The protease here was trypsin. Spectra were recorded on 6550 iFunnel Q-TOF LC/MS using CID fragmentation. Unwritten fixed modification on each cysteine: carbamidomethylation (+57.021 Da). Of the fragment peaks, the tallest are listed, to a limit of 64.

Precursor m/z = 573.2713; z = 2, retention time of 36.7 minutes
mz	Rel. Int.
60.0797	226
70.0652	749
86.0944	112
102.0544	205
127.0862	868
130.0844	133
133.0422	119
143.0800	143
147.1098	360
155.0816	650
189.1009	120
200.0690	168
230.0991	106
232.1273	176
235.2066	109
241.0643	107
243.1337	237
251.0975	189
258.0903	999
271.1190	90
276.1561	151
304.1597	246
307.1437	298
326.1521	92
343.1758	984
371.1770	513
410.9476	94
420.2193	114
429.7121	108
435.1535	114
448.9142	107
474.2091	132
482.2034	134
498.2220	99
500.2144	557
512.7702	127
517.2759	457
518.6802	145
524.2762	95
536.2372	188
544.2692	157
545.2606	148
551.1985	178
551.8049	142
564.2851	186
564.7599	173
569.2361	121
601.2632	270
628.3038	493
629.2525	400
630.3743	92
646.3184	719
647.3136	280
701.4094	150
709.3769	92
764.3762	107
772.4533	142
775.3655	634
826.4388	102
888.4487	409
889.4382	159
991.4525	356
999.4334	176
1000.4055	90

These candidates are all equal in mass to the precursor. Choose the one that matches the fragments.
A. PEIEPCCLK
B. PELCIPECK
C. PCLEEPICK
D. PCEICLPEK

PCLEEPICK, choice C.

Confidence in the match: secure
Ion assignments: y(2) at 307.1437 | y(3) at 420.2193 | y(4) at 517.2759 | y(5) at 646.3184 | y(6) at 775.3655 | y(7) at 888.4487 | b(2) at 258.0903 | b(3) at 371.1770 | b(4) at 500.2144 | b(5) at 629.2525 | b(8) at 999.4334 | y(1)-NH3 at 130.0844 | y(5)-H2O at 628.3038 | b(4)-H2O at 482.2034 | a(2) at 230.0991 | a(3) at 343.1758 | a(5) at 601.2632 | prec-NH3(2+) at 564.7599 | internal LE at 243.1337 | P immonium at 70.0652 | L/I immonium at 86.0944 | E immonium at 102.0544 | C(cam) immonium at 133.0422